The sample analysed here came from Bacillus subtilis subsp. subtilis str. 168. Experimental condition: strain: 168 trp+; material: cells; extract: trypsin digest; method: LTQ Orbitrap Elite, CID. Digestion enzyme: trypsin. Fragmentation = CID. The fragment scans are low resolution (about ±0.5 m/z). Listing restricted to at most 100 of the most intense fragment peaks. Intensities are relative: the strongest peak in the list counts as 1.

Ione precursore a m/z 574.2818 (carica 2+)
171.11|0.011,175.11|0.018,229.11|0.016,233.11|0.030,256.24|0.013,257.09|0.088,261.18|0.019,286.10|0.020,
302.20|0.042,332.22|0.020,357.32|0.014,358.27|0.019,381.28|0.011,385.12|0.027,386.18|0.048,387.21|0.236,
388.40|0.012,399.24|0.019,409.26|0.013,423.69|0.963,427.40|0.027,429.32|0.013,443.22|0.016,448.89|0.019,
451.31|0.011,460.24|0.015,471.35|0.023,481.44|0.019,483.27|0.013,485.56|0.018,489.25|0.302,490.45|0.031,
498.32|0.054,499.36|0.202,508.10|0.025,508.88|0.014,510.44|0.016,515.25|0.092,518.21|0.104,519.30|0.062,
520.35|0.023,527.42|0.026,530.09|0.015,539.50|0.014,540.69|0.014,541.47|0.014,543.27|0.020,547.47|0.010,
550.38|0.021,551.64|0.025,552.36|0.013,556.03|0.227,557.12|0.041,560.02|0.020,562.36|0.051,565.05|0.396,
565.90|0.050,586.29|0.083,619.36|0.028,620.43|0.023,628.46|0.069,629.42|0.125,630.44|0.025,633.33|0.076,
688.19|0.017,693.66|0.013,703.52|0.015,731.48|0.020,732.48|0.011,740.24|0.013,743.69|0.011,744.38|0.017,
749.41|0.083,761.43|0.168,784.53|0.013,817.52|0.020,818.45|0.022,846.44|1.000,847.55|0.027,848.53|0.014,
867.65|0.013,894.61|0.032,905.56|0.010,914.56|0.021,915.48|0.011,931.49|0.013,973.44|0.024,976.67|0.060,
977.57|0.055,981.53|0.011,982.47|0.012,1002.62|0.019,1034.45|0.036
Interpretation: IGMPYAQPDR 99%
Molecular formula: C50H78N14O15S | Precursor error: -0.1 ppm | Bonds covered: 8 of 9 | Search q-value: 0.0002 | Protein: Sublancin immunity protein SunI (sunI, O31989) | Residues: 67-76 | Taxon: Bacillus subtilis | Measured neutral mass: 1146.549 Da | Order not fixed by the main ion series: P8-D9
Peak identities: [(302.20, "b3"), (387.21, "y3"), (388.40, "y3 isotope"), (423.69, "y7++"), (489.25, "y8++"), (498.32, "y4-NH3"), (515.25, "y4"), (518.21, "y9++"), (562.36, "b5"), (565.05, "precursor-H2O++"), (586.29, "y5"), (633.33, "b6"), (749.41, "y6"), (761.43, "b7"), (846.44, "y7"), (847.55, "y7 isotope"), (973.44, "b9"), (1034.45, "y9")]